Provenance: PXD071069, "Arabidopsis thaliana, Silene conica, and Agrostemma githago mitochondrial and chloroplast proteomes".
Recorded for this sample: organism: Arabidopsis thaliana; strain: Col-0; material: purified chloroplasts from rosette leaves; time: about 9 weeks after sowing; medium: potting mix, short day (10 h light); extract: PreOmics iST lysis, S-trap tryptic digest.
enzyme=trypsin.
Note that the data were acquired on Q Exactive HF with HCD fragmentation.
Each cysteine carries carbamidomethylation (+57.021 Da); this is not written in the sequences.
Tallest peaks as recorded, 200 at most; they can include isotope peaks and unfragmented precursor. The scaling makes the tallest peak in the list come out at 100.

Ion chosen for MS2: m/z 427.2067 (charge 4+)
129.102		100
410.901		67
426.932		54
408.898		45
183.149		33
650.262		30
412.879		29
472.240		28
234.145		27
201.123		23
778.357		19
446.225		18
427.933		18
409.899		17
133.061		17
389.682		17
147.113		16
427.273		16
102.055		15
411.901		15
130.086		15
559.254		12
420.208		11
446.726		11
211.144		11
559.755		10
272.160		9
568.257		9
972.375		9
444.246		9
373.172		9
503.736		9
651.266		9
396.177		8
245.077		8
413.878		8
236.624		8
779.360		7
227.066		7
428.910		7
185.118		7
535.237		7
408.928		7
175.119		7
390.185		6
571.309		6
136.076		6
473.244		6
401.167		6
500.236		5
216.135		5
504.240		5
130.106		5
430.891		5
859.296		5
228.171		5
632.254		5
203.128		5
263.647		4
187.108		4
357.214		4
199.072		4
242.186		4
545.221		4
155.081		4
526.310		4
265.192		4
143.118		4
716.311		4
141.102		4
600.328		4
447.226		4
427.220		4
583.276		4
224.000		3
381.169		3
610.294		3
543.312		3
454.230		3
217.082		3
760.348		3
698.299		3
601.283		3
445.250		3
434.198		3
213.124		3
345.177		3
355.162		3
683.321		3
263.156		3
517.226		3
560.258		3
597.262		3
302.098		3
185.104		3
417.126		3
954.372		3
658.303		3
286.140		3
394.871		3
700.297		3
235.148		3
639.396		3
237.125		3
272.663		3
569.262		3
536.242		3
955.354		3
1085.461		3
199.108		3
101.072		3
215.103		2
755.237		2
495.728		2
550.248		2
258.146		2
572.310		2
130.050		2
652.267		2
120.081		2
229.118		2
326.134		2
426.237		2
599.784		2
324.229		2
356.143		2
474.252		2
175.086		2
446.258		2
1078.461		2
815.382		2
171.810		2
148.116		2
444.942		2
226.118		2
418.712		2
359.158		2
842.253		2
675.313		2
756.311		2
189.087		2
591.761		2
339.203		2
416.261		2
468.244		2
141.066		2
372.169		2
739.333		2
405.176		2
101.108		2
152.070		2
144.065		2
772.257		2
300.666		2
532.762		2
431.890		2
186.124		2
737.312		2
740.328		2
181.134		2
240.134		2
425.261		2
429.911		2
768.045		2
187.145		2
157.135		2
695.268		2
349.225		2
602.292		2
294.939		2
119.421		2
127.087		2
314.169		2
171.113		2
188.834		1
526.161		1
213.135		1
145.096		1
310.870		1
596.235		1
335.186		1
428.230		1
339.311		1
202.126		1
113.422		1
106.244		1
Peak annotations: y1 at 147.113; y2 at 234.145; y4 at 420.208; y5 at 535.237; y6 at 650.262; y7 at 778.357; y7 2+ at 389.682; y8 2+ at 446.225; y9 2+ at 503.736; y10 2+ at 568.257; y12 2+ at 675.313; b2 at 228.171; b3 at 357.214; b4 at 472.240; b4 2+ at 236.624; b5 at 571.309; b7 at 815.382; y1-H2O at 129.102; y1-NH3 at 130.086; y2-H2O at 216.135; y3-H2O at 345.177; y5-H2O at 517.226; y6-H2O at 632.254; y7-H2O at 760.348; y7-NH3 2+ at 381.169; y10-H2O 2+ at 559.254; b2-NH3 at 211.144; b3-H2O at 339.203; b4-H2O at 454.230; b6-NH3 at 683.321; a4 at 444.246; a5 at 543.312; int DGE at 302.098; int KED-H2O at 355.162; int KDD at 359.158; int KED at 373.172; int DDGE at 417.126; immonium K at 101.108; immonium E at 102.055; y1-H2O isotope at 130.106; y1 isotope at 148.116; y2 isotope at 235.148; b4 2+ isotope at 237.125; y7 2+ isotope at 390.185; a4 isotope at 445.250; y8 2+ isotope at 446.726; y8 2+ 2nd isotope at 447.226; b4 isotope at 473.244; b4 2nd isotope at 474.252; y9 2+ isotope at 504.240; y5 isotope at 536.242; y10-H2O 2+ isotope at 559.755; y10-H2O 2+ 2nd isotope at 560.258; b5 isotope at 572.310; y6 isotope at 651.266; y6 2nd isotope at 652.267; y7 isotope at 779.360
Proposed sequence: VKEDVEDIKDDGESK (99%)
Modified residues: none | Calculated mass: 1704.8054 Da | Precursor mass error: -4.5 ppm | Bonds covered: 12 of 14 | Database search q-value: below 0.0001 | Observed mass: 1704.798 Da | Residues the ladder does not order: V1-K2, G12-E13